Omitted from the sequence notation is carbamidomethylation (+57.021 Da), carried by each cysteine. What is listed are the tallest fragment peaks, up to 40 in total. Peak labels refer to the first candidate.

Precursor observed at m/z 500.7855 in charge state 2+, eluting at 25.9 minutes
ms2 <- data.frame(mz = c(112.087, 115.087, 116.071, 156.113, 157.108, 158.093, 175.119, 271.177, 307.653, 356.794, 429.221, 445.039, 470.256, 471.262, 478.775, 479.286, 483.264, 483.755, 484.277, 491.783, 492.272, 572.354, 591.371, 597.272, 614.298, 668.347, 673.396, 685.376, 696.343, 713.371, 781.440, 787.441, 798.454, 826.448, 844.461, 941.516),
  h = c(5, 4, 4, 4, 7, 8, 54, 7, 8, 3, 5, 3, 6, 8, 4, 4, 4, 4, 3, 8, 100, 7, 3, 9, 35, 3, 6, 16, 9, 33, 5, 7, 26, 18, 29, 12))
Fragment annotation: 175.119: y1; 572.354: y5; 673.396: y6; 787.441: y7; 844.461: y8; 429.221: b4; 614.298: b6; 307.653: b6++; 713.371: b7; 826.448: b8; 157.108: y1-H2O; 158.093: y1-NH3; 271.177: y2-NH3; 597.272: b6-NH3; 696.343: b7-NH3; 685.376: a7; 798.454: a8; 491.783: p-H2O++; 492.272: p-NH3++; 112.087: immonium R-NH3
ID: RGNTANVIR
Estimated confidence: 0.50
Alternative assignments: RGNTANVLR, 0.50
The I/L forms fit the peaks equally well.

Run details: Biological source: Saccharomyces cerevisiae. The study asks how assembly of respiratory complex IV and ATP synthase (complex V) is coordinated in yeast mitochondria, identifying the protein Mra1 as a brake on complex IV assembly. Mitochondria from wild-type and knockout yeast were analysed by complexome profiling (blue-native gel slices) and by differential label-free proteomics of triplicate mitochondrial preparations. Experimental condition: material: mitochondria. For digestion, trypsin was used. These spectra were measured on Orbitrap Exploris 480.